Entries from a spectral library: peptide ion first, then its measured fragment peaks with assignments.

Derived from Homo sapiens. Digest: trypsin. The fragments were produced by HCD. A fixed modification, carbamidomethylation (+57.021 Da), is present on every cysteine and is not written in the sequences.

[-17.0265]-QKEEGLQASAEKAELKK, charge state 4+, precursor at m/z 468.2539
129.066 7
129.102 100 y1-H2O
130.086 23 y1-NH3
131.082 11 AS-CO internal
136.076 8
147.113 39 y1
155.082 8
159.076 13 AS internal
175.119 7
201.087 10 AE internal
215.139 6
222.124 8 b2-H2O
240.134 32 b2
242.187 5 LK internal
270.109 6
275.207 14 y2
297.155 13
320.668 8
347.197 5
351.166 22 b3-H2O
353.218 6
358.736 6 y6^2+
369.176 14 b3
380.194 7
381.177 7
388.293 11 y3
395.559 11
408.188 9
414.253 9 y7-H2O^2+
423.257 7 y7^2+
426.198 7
442.265 8 KAEL internal
458.775 20 y8^2+
480.208 9 b4-H2O
493.287 9 y9-H2O^2+
498.219 12 b4
502.292 48 y9^2+
517.336 7 y4
521.271 9
527.245 6 a5
528.804 8 y10-H2O^2+
537.230 21 b5-H2O
537.811 50 y10^2+
555.241 58 b5
570.360 7 y5-H2O
588.371 17 y5
592.836 12 y11-H2O^2+
593.328 47 y11-NH3^2+
616.294 8
640.329 18 a6
650.314 7 b6-H2O
651.312 7
664.365 5
668.324 31 b6
685.353 15
687.332 6
716.465 24 y6
729.379 6
798.366 7
800.414 5
845.511 11 y7
916.547 6 y8
1003.572 9 y9
1039.539 5
Assignment confidence: 0.99

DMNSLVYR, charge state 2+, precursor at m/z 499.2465
110.073 30
119.051 5
120.083 39
129.104 56
130.068 5
130.089 8
136.078 64 imm Y
143.120 5
147.115 33
153.068 7
157.137 7
158.095 5 y1-NH3
159.094 5
171.079 86
171.116 5
175.122 47 y1
187.147 6
197.132 5
199.184 23
201.126 16 SL internal
217.085 6
218.153 5
219.083 82 a2
222.098 15
226.159 5
227.180 7
231.117 6
246.094 5 MN internal
247.078 20 b2
250.990 5
260.201 23
267.120 54
272.175 16
295.116 5
321.161 8 y2-NH3
324.172 15
338.187 33 y2
387.199 5
417.224 5
437.257 48 y3
445.200 19
488.313 5
516.297 8
534.312 6
544.303 13
550.345 32 y4
577.314 5
599.397 17
637.377 54 y5
692.365 5
702.371 6
704.395 47
733.408 7 y6-H2O
734.396 35 y6-NH3
736.390 24
751.291 6
751.422 100 y6
763.394 6
771.427 7
773.406 17
775.652 5
824.555 5
867.469 13
886.501 6
Assignment confidence: 0.99